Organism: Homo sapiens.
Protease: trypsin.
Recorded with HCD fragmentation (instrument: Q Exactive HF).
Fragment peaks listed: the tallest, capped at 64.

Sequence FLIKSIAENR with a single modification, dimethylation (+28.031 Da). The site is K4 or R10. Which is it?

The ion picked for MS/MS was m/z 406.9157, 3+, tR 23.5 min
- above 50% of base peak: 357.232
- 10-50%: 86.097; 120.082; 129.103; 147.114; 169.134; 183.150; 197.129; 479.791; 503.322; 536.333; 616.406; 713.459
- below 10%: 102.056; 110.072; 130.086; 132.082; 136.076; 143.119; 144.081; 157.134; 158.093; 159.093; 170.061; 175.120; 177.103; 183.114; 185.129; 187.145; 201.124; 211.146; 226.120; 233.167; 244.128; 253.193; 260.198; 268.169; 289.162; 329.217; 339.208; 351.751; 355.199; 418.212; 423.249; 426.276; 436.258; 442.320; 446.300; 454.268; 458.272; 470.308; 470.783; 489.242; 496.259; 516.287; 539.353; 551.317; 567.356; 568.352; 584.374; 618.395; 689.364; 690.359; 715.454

The site is K4, that is, FLIK(+28.03)SIAENR. Compatible with y(1) at 175.120, y(2) at 289.162 and y(4) at 489.242: K4. Not compatible: R10.

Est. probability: 90%
Ion assignments: 175.120 -> y(1), 289.162 -> y(2), 418.212 -> y(3), 489.242 -> y(4), 689.364 -> y(6), 423.249 -> y(7)^2, 479.791 -> y(8)^2, 536.333 -> y(9)^2, 158.093 -> y(1)-NH3, 470.783 -> y(8)-H2O^2, 713.459 -> b(6)-NH3, 357.232 -> b(6)-NH3^2, 233.167 -> a(2), 157.134 -> internal-IA-CO, 183.114 -> internal-SI-H2O, 185.129 -> internal-IA, 201.124 -> internal-SI, 86.097 -> imm. L/I, 102.056 -> imm. E, 120.082 -> imm. F